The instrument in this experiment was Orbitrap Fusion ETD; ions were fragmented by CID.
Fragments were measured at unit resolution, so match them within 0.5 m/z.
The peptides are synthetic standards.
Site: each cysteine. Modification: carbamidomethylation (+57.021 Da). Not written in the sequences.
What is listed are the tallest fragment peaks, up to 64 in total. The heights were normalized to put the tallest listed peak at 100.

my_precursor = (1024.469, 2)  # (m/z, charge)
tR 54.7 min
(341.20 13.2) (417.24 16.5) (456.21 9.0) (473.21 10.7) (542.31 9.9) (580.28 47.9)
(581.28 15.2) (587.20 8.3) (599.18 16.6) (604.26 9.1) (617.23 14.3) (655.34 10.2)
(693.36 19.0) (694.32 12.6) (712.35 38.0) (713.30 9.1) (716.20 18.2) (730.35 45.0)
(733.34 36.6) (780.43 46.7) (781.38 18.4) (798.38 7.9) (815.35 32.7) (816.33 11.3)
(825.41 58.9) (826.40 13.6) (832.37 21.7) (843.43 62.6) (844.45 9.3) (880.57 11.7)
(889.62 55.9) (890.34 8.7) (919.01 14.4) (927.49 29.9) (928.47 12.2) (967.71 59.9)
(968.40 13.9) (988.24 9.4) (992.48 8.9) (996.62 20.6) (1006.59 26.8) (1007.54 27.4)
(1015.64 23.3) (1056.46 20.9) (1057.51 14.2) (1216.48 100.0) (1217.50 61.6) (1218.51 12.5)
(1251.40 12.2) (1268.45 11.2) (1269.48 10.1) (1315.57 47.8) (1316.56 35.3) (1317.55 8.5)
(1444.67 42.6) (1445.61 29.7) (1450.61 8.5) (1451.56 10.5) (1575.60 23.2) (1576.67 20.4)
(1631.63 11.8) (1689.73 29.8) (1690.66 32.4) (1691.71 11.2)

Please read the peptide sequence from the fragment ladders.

The precursor sits at m/z 1024.469 with charge 2+, so the neutral mass is 2046.923 Da.

Take water plus a proton (19.018) as the start and read the y series from the C-terminus:
y ion 417.24: +398.22 = an unresolved gap
y ion 580.28: +163.04 = Y
y ion 693.36: +113.08 = L/I
y ion 780.43: +87.07 = S
y ion 927.49: +147.06 = F
y ion 1056.46: +128.97 = E
y ion 1216.48: +160.02 = C(+57.02)
y ion 1315.57: +99.09 = V
y ion 1444.67: +129.10 = E
y ion 1575.60: +130.93 = M
y ion 1689.73: +114.13 = N
MH+ minus the last y ion: 358.20 = an unresolved gap

b ions, from the N-terminus, starting at a proton (1.007):
b ion 473.21: +472.20 = an unresolved gap
b ion 604.26: +131.05 = M
b ion 733.34: +129.08 = E
b ion 832.37: +99.03 = V
b ion 992.48: +160.11 = C(+57.02)
b ion 1268.45: +275.97 = a gap (could be E + F, or E + M(+15.99), or L/I + Y, in either order)
b ion 1631.63: +363.18 = an unresolved gap
Last b ion to whole peptide (MH+, less water): 398.29 = an unresolved gap

That gives [gap 358.20]NMEVCEFSLY[gap 398.22]; these steps do not settle the rest. Leu and Ile weigh the same, so both are written L.

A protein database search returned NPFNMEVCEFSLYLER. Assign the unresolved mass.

358.20: NPF, 358.164 by calculation
398.22: LER, 398.228 by calculation
The whole peptide comes to 2046.918 Da, against 2046.923 measured.

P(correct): 99%
Explained peaks: y9 1216.48; y9 isotope 1217.50; y15++ 967.71; y4 580.28; y10 1315.57; y6 780.43; y11 1444.67; b6 733.34; y10 isotope 1316.56; b7-NH3 815.35; y13 isotope 1690.66; y7 927.49; y13 1689.73; y11 isotope 1445.61; p-H2O++ 1015.64; y12 1575.60; b7 832.37; y8 1056.46; y12 isotope 1576.67; y5 693.36; y6 isotope 781.38; b6-NH3 716.20; y3 417.24; y4 isotope 581.28; y14++ 919.01; y8 isotope 1057.51; b3-H2O 341.20; y7 isotope 928.47; b10-NH3 1251.40; b13 1631.63; b7-NH3 isotope 816.33; b10 1268.45; b4 473.21; b12-NH3 1451.56; b10 isotope 1269.48; b5 604.26; b4-NH3 456.21; b8 992.48; b12-H2O 1450.61; b5-NH3 587.20